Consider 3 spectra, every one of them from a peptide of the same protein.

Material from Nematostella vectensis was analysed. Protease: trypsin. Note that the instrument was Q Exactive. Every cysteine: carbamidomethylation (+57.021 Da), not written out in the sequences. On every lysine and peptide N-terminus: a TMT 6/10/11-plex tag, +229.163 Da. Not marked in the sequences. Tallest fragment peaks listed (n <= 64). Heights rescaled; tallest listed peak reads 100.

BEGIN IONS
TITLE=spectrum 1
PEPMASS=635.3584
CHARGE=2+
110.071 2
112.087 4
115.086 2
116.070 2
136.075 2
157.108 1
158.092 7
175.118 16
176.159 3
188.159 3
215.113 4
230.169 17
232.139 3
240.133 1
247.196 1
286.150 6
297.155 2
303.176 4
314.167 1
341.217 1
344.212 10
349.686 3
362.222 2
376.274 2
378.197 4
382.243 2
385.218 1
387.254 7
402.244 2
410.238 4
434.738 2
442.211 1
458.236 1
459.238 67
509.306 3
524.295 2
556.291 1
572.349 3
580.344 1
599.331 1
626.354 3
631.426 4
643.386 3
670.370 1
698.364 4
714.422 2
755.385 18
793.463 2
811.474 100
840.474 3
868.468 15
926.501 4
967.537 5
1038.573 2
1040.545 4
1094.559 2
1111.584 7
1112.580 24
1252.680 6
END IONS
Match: NDPAAGLVAGR - 0.99
Fragment matches: 112.087 immonium R-NH3, 157.108 y1-H2O, 158.092 y1-NH3, 175.118 y1, 215.113 y2-NH3, 230.169 whole tag, 232.139 y2, 240.133 PAA internal, 286.150 y3-NH3, 297.155 PAAG internal, 303.176 y3, 341.217 AGLV internal, 344.212 b1, 385.218 y4-NH3, 402.244 y4, 410.238 PAAGL internal, 442.211 b2-NH3, 459.238 b2, 509.306 PAAGLV internal, 556.291 b3, 572.349 y6, 626.354 precursor-H2O^2, 643.386 y7, 670.370 a5, 698.364 b5, 714.422 y8, 755.385 b6, 811.474 y9, 840.474 a7, 868.468 b7, 926.501 y10, 967.537 b8, 1038.573 b9

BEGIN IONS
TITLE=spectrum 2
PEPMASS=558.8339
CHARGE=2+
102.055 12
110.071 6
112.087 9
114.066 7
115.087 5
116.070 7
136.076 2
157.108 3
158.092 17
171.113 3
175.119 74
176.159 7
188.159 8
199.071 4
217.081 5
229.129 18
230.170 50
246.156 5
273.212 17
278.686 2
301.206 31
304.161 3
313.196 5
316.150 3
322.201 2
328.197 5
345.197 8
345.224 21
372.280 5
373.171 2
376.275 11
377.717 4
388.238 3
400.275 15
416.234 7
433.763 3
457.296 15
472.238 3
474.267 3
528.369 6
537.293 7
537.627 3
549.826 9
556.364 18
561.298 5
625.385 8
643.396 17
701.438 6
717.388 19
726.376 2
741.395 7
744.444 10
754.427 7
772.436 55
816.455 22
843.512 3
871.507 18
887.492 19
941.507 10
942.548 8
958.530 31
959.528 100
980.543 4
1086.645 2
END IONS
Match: AVGVSEVAR - 0.99
Fragment matches: 102.055 immonium E, 112.087 immonium R-NH3, 157.108 y1-H2O, 158.092 y1-NH3, 171.113 VA internal, 175.119 y1, 199.071 SE-H2O internal, 217.081 SE internal, 229.129 y2-NH3, 230.170 whole tag, 246.156 y2, 273.212 a1, 301.206 b1, 316.150 VSE internal, 328.197 y3-NH3, 345.224 y3, 372.280 a2, 373.171 GVSE internal, 400.275 b2, 457.296 b3, 474.267 y4, 528.369 a4, 549.826 precursor-H2O^2, 556.364 b4, 561.298 y5, 625.385 b5-H2O, 643.396 b5, 717.388 y7, 744.444 a6, 754.427 b6-H2O, 772.436 b6, 816.455 y8, 843.512 a7, 871.507 b7, 942.548 b8

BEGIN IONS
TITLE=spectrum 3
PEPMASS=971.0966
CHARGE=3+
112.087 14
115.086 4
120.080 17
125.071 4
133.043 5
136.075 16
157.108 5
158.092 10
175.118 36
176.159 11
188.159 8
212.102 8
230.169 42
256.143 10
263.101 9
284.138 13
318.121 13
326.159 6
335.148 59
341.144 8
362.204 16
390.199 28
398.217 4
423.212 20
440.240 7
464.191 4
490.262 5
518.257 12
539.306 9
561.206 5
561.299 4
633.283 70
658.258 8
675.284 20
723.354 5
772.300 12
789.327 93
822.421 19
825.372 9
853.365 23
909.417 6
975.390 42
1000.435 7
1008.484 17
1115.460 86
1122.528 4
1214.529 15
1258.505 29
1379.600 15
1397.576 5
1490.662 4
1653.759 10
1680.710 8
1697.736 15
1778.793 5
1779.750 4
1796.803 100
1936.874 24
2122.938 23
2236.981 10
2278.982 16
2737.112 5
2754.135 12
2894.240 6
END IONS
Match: CQDGYFDVPWRPADADNPNECR - 0.99
Fragment matches: 112.087 immonium R-NH3, 120.080 immonium F, 133.043 immonium C(cam), 136.075 immonium Y, 157.108 y1-H2O, 158.092 y1-NH3, 175.118 y1, 212.102 NP internal, 230.169 whole tag, 256.143 PW-CO internal, 263.101 FD internal, 284.138 PW internal, 318.121 y2-NH3, 335.148 y2, 341.144 PNE internal, 362.204 a1, 390.199 b1, 440.240 PWR internal, 464.191 y3, 490.262 a2, 518.257 b2, 539.306 VPWR internal, 561.206 y4-NH3, 633.283 b3, 658.258 y5-NH3, 675.284 y5, 723.354 PWRPAD internal, 772.300 y6-NH3, 789.327 y6, 825.372 a5, 853.365 b5, 975.390 y8, 1000.435 b6, 1115.460 b7, 1214.529 b8, 1258.505 y11, 1397.576 y12-NH3, 1653.759 b11, 1680.710 y14-NH3, 1697.736 y14, 1778.793 y15-H2O, 1796.803 y15, 1936.874 b14, 2122.938 b16, 2236.981 b17, 2278.982 y19

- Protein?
  Laminin subunit beta-1 (NEMVEDRAFT_v1g187372, A7S9X8).